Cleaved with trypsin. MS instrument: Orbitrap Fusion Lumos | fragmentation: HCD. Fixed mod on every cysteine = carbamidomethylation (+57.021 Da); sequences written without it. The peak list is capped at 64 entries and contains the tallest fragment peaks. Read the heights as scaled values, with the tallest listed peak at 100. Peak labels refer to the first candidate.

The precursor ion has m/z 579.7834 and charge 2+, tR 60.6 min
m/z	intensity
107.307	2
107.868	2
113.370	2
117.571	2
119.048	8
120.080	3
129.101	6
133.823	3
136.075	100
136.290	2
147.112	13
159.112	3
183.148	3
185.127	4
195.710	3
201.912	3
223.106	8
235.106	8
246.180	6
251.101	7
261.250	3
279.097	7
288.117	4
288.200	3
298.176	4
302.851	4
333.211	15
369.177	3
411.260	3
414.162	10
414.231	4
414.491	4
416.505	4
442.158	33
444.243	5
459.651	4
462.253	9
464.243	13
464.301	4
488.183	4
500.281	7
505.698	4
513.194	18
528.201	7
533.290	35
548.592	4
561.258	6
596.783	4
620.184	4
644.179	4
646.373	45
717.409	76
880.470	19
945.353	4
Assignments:
mz,ion
129.101,y1-H2O
136.075,imm. Y
147.112,y1
185.127,internal AL
235.106,internal YA
246.180,y2
251.101,a2
279.097,b2
288.117,internal AES
333.211,y3
414.162,a3
442.158,b3
444.243,y4-H2O
462.253,y4
513.194,b4
533.290,y5
646.373,y6
717.409,y7
880.470,y8
Best candidate: [Formyl]-SYYALAESVK (80%); or S[Formyl]YYALAESVK (5%)
Measured neutral mass: 1157.552 Da